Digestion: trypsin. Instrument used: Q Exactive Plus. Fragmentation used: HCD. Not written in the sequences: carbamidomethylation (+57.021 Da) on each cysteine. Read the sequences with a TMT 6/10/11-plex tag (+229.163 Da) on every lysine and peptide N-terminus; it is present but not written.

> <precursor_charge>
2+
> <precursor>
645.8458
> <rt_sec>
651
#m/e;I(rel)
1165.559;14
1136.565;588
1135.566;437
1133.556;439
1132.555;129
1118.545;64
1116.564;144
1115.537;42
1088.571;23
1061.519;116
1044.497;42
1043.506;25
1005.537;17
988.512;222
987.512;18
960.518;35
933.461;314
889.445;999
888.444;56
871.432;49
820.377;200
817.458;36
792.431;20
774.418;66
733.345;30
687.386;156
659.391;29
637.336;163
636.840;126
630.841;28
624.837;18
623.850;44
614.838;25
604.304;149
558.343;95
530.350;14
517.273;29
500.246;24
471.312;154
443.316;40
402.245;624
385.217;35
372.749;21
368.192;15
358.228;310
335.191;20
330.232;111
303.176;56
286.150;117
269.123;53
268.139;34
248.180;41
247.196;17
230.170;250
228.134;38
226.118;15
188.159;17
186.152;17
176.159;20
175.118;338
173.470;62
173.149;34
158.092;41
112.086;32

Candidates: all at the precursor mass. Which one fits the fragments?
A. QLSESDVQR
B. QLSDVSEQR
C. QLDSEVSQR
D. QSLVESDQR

A: QLSESDVQR.

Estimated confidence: high
Annotation:
m/z 112.086: R-NH3 immonium
m/z 158.092: y1-NH3
m/z 175.118: y1
m/z 228.134: int. VQ
m/z 230.170: whole tag
m/z 286.150: y2-NH3
m/z 303.176: y2
m/z 330.232: a1
m/z 358.228: b1
m/z 385.217: y3-NH3
m/z 402.245: y3
m/z 443.316: a2
m/z 471.312: b2
m/z 500.246: y4-NH3
m/z 517.273: y4
m/z 530.350: a3
m/z 558.343: b3
m/z 604.304: y5
m/z 636.840: parent-H2O^2+
m/z 637.336: parent-NH3^2+
m/z 659.391: a4
m/z 687.386: b4
m/z 733.345: y6
m/z 774.418: b5
m/z 820.377: y7
m/z 871.432: b6-H2O
m/z 889.445: b6
m/z 933.461: y8
m/z 960.518: a7
m/z 988.512: b7
m/z 1088.571: a8
m/z 1116.564: b8